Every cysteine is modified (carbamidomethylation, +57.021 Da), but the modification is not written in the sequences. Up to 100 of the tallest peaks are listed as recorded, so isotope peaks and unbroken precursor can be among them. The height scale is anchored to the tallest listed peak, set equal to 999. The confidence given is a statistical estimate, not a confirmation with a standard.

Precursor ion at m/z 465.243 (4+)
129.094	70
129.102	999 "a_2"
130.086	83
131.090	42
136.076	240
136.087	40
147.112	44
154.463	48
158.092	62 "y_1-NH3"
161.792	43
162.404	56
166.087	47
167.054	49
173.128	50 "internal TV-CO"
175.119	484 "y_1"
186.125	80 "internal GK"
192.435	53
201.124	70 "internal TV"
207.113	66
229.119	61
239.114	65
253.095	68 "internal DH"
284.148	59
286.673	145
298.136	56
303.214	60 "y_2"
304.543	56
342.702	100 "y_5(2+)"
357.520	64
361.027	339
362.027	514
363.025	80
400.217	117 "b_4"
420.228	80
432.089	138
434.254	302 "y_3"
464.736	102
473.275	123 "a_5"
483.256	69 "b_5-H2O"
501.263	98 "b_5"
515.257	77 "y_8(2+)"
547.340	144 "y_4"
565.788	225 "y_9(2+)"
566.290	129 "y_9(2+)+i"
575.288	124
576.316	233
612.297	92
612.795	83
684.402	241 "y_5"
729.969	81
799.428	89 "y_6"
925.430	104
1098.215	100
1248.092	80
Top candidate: VGKDTVQTTEDHIMKR, probability 0.99
Bonds covered: 10 of 15 | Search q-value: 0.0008 | Protein match: Vinculin (LOC106589883, A0A1S3Q8Q1) | Protein's organism: Salmo salar | Stretches of unproven order: V1-D4, V6-Q7, T9-E10

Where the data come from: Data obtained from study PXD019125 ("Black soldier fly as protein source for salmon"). Sample organism: Salmo salar. Experimental condition: material: skin mucus; time: 7 weeks of feeding. Protease for the digest: trypsin. Fragment spectra were generated by HCD and measured on Q Exactive.